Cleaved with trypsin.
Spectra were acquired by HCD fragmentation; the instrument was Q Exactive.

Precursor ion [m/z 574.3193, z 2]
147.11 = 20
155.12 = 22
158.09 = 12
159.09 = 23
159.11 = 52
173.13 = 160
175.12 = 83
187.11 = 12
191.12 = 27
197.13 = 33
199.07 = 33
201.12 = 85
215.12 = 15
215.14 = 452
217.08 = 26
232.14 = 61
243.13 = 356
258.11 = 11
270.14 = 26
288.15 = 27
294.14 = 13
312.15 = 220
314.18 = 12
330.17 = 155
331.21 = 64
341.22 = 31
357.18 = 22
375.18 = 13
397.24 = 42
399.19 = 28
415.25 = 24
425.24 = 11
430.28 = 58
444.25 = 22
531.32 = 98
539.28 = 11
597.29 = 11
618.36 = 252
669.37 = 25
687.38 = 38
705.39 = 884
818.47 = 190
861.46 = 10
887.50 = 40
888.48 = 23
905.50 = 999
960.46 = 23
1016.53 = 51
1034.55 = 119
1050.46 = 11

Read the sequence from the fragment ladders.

The precursor ion at m/z 574.3193 carries charge 2+, so its neutral mass is 1146.624 Da.

y ladder, read from the C-terminal end, beginning with water plus a proton (19.018):
y1 175.12: +156.10 = R
y2 232.14: +57.02 = G
y3 331.21: +99.07 = V
y4 430.28: +99.07 = V
y5 531.32: +101.04 = T
y6 618.36: +87.04 = S
y7 705.39: +87.03 = S
y8 818.47: +113.08 = L/I
y9 905.50: +87.03 = S
y10 1034.55: +129.05 = E
Intact peptide (MH+) less the final y ion: 113.08 = L/I

b ladder as read from the N-terminus, with a proton (1.007) as the base:
b2 243.13: +242.12 = maybe E + L/I, or K + N; order not shown
b3 330.17: +87.04 = S

The match is the peptide LESISSTVVGR. Its calculated mass is 1146.624 Da. The mass differences alone cannot distinguish L from I.

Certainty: secure
Ions assigned: y1 = 175.12; y2 = 232.14; y3 = 331.21; y4 = 430.28; y5 = 531.32; y6 = 618.36; y7 = 705.39; y8 = 818.47; y9 = 905.50; y10 = 1034.55; b2 = 243.13; b3 = 330.17; y1-NH3 = 158.09; y3-NH3 = 314.18; y7-H2O = 687.38; y9-H2O = 887.50; y9-NH3 = 888.48; y9-H2O^2+ = 444.25; y10-H2O = 1016.53; b3-H2O = 312.15; b4-H2O = 425.24; a2 = 215.14; SI-CO internal = 173.13; ES-H2O internal = 199.07; SI internal = 201.12; ES internal = 217.08; SIS-H2O internal = 270.14; SIS internal = 288.15; SISS internal = 375.18